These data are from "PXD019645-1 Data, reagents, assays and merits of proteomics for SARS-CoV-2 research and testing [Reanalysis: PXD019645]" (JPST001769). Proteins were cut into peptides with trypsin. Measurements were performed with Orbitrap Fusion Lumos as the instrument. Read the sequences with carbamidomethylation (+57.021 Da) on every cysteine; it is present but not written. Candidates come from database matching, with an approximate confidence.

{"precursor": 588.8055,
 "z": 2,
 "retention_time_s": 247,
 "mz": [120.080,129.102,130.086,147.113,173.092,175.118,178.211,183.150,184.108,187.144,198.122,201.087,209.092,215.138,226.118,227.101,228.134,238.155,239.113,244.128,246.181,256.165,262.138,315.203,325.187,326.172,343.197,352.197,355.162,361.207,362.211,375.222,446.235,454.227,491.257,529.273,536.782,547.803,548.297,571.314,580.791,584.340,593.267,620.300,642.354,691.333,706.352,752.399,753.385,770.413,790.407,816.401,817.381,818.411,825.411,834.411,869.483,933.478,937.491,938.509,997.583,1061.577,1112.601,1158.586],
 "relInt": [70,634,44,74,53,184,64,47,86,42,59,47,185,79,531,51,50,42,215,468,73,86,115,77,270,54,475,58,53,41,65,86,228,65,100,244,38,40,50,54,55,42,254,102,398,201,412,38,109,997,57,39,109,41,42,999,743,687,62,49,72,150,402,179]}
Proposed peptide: DKVQLM(+15.99)AAER
Est. probability: 99%
Chemical formula: C48H85N15O17S
Mass error: -0.3 ppm
Explained intensity: 66%
Measured neutral mass: 1175.596 Da
Annotation: 173.092 is int AE-CO, 175.118 is y1, 201.087 is int AE, 226.118 is b2-H2O, 227.101 is b2-NH3, 228.134 is int VQ, 244.128 is b2, 315.203 is a3, 325.187 is b3-H2O, 326.172 is b3-NH3, 343.197 is b3, 446.235 is y4, 454.227 is b4-NH3, 529.273 is y5-CH4SO, 584.340 is b5, 593.267 is y5, 642.354 is y6-CH4SO, 706.352 is y6, 770.413 is y7-CH4SO, 816.401 is y7-H2O, 817.381 is y7-NH3, 834.411 is y7, 869.483 is y8-CH4SO, 933.478 is y8, 1061.577 is y9